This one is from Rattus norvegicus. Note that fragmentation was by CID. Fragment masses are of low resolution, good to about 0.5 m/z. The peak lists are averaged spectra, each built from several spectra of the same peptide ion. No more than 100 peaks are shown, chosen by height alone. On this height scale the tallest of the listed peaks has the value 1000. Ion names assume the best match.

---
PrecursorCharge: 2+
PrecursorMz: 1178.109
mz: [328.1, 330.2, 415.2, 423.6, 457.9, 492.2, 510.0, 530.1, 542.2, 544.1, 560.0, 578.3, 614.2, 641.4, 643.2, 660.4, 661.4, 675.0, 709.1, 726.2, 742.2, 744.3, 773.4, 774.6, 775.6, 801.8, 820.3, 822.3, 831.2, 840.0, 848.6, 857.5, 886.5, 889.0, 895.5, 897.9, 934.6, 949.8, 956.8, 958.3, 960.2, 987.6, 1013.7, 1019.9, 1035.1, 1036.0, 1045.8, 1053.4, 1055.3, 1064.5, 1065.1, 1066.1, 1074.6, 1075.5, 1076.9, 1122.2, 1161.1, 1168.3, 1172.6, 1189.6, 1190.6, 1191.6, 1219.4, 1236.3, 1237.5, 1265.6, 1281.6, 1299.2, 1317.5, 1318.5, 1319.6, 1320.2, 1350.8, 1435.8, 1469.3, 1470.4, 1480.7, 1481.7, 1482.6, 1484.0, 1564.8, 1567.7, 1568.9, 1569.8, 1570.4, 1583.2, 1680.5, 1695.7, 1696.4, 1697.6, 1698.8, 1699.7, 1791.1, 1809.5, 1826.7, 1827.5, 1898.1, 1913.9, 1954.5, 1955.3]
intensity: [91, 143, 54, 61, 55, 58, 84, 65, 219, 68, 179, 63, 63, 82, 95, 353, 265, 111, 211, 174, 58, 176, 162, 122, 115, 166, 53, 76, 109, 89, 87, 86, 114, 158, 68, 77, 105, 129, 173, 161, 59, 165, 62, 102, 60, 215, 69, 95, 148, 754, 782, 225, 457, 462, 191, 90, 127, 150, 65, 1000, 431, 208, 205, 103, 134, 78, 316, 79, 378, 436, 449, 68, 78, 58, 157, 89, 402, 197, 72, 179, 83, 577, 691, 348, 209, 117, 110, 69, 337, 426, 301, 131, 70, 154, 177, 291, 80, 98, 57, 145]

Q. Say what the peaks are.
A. 660.4 = y5, 773.4 = y6, 886.5 = y7, 987.6 = y8, 1074.6 = y9, 1189.6 = y10, 1317.5 = y11, 1480.7 = y12, 1567.7 = y13, 1013.7 = y17++, 1064.5 = y18++, 330.2 = b3, 530.1 = b5, 1281.6 = b11, 1695.7 = b15, 1826.7 = b16, 643.2 = y5-NH3, 1172.6 = y10-NH3, 857.5 = b8-H2O, 1564.8 = b14-H2O, 415.2 = a4, 641.4 = b11++ or b6-H2O, 1190.6 = y10 isotope, 1481.7 = y12 isotope

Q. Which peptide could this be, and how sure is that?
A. LDTLSEESYKDSTLIMQLLR
Posterior probability: 99%

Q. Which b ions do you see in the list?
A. b3, b5, b11, b15 and b16.

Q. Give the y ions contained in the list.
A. y5, y6, y7, y8, y9, y10, y11, y12, y13, y17 and y18.

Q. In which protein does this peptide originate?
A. 14-3-3 protein epsilon (Ywhae, P62260), residues 206 to 225; it is shared, with other genes numbering 1.